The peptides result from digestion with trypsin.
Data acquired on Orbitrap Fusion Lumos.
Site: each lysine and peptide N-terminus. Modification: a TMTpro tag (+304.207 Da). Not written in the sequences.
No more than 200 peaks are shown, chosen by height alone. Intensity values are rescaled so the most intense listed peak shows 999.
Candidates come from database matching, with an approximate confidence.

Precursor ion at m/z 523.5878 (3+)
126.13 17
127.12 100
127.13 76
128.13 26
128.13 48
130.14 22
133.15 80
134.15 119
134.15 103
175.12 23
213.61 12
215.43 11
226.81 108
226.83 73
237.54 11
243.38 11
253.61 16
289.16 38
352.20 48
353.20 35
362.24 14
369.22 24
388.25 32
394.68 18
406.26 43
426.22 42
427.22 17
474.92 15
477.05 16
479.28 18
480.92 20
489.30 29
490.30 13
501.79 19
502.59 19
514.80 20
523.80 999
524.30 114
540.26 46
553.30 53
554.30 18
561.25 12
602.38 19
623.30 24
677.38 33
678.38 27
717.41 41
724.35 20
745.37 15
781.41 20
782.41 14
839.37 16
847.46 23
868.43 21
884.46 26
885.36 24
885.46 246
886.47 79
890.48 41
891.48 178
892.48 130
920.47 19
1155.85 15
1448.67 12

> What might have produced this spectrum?
TM[+15.9949]LDTM[+15.9949]NHGGR
Est. probability: 99%

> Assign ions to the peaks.
y1: 175.12
y3: 289.16
y4: 426.22
y4++: 213.61
y5: 540.26
y7++: 394.68
b1: 406.26
b2: 553.30
b4: 781.41
y6-CH4SO: 623.30
y7-CH4SO: 724.35
y8-CH4SO: 839.37
y8-H2O: 885.36
b2-CH4SO: 489.30
b3-CH4SO: 602.38
b4-CH4SO: 717.41
tag reporter: 126.13
tag reporter: 127.12
tag reporter: 127.13
tag reporter: 128.13
tag reporter: 128.13
tag reporter: 130.14
tag reporter: 133.15
tag reporter: 134.15
tag reporter: 134.15
b2 13C: 554.30
b4 13C: 782.41

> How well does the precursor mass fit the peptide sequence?
Expected m/z 523.5875; deviation +0.5 ppm.